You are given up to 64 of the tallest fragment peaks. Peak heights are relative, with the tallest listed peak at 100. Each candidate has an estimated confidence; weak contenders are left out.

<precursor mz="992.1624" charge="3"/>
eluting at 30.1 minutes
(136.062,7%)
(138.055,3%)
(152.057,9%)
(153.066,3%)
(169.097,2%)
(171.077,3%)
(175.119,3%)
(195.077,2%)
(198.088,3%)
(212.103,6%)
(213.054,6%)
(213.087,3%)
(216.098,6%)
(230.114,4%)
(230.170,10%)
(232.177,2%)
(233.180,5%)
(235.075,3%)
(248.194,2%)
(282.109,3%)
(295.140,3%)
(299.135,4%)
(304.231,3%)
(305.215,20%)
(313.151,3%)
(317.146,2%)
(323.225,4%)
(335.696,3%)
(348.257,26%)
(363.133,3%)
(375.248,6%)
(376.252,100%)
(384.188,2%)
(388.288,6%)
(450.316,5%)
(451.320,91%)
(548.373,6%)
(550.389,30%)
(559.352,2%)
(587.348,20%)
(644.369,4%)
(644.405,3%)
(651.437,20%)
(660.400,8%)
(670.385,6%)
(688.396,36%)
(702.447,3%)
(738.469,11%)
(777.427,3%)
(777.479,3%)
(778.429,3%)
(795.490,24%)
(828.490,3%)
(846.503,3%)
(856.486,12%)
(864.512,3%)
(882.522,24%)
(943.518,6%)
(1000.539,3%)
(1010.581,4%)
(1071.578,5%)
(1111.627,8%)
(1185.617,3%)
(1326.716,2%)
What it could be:
  (+304.21)-APNTPASGANGDGSM(+15.99)SQTQSGSTVK(+304.21) (0.99)
Calculated mass: 2973.4595 Da; Share of listed intensity explained: 82%; Bonds covered: 17 of 24; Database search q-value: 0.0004; Observed mass: 2973.465 Da; Order not shown by the fragments: P2-N3, P5-A6, G11-M15, S16-Q17
Assignments: 451.320 y1 | 550.389 y2 | 651.437 y3 | 738.469 y4 | 795.490 y5 | 882.522 y6 | 1010.581 y7 | 1111.627 y8 | 1326.716 y10 | 376.252 b1 | 587.348 b3 | 688.396 b4 | 856.486 b6 | 943.518 b7 | 1000.539 b8 | 1071.578 b9 | 1185.617 b10 | 777.479 y5-H2O | 864.512 y6-H2O | 670.385 b4-H2O | 348.257 a1 | 559.352 a3 | 660.400 a4 | 828.490 a6 | 169.097 int. PA | 198.088 int. NT-H2O | 212.103 int. PN | 216.098 int. NT | 230.114 int. QT | 235.075 int. SM(+15.99) | 295.140 int. PNT-H2O | 299.135 int. SQT-H2O | 313.151 int. PNT | 317.146 int. SQT | 363.133 int. M(+15.99)SQ | 384.188 int. NTPA | 305.215 tag ion

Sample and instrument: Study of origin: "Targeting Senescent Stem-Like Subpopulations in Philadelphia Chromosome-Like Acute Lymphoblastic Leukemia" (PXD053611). This one is from Mus musculus. Recorded for this sample: run type: fraction series; material: leukemia cells from xenograft; health: CRLF2-rearranged Ph-like B-cell acute lymphoblastic leukemia; treatment: ruxolitinib in vivo; extract: TiO2 phosphopeptide enrichment; mixed channels: ruxolitinib 0, 3, 7, 28, 56 days in two xenograft models; fraction: 17. The proteins had been digested by trypsin. Mass spectrometer: Q Exactive HF. Fragmentation method: HCD.